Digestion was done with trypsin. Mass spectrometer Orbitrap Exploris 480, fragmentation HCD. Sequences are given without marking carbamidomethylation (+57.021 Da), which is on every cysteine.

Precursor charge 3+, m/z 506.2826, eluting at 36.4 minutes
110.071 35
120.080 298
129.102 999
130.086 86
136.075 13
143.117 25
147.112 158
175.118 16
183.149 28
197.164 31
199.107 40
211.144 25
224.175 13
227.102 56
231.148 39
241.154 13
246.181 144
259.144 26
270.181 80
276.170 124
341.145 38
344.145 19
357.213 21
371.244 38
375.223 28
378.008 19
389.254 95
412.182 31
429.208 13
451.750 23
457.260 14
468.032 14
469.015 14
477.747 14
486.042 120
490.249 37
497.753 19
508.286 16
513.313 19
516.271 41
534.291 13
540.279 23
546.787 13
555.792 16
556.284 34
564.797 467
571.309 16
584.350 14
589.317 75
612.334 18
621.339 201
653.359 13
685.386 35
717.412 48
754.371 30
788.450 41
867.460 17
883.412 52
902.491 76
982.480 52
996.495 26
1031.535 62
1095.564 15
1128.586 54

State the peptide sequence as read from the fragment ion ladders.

The precursor at m/z 506.2826 with charge 3+ has a neutral mass of 1515.826 Da.

Starting from water plus a proton (19.018), the y series reads from the C-terminus:
y1 147.112: +128.094 = K
y2 246.181: +99.069 = V
y3 375.223: +129.042 = E
y4 490.249: +115.026 = D
y5 589.317: +99.068 = V
y6 717.412: +128.095 = K
y7 788.450: +71.038 = A
y8 902.491: +114.041 = N
y9 1031.535: +129.044 = E
y10 1128.586: +97.051 = P
From the last y ion to the intact peptide (MH+): 388.25 = an unresolved gap

b series read N-terminus first; origin at a proton (1.007):
b2 276.170: +275.163 = a gap, perhaps F + K
b3 389.254: +113.084 = L/I

What the steps support is [275.163]LPENAKVDEVK; they leave the rest open. Mass does not tell L from I, so L stands for either.

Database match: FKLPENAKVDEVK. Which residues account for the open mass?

- FK: calculated 275.163, observed 275.163
Calculated mass 1515.830 Da; observed 1515.826 Da.

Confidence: 0.99
Marked peaks:
m/z 129.102: y1-H2O
m/z 564.797: y10^2+
m/z 120.080: imm(F)
m/z 621.339: y11^2+
m/z 147.112: y1
m/z 246.181: y2
m/z 276.170: b2
m/z 389.254: b3
m/z 130.086: y1-NH3
m/z 902.491: y8
m/z 589.317: y5
m/z 1031.535: y9
m/z 227.102: int PE
m/z 1128.586: y10
m/z 717.412: y6
m/z 788.450: y7
m/z 516.271: y9^2+
m/z 199.107: int PE-CO
m/z 371.244: b3-H2O
m/z 341.145: int PEN
m/z 490.249: y4
m/z 685.386: y12^2+
m/z 556.284: y10-NH3^2+
m/z 412.182: int PENA
m/z 183.149: int LP-CO
m/z 375.223: y3
m/z 259.144: b2-NH3
m/z 211.144: int LP
m/z 451.750: y8^2+
m/z 540.279: int PENAK
m/z 357.213: y3-H2O
m/z 344.145: int VDE
m/z 612.334: y11-H2O^2+
m/z 571.309: y5-H2O
m/z 555.792: y10-H2O^2+
m/z 457.260: y12^3+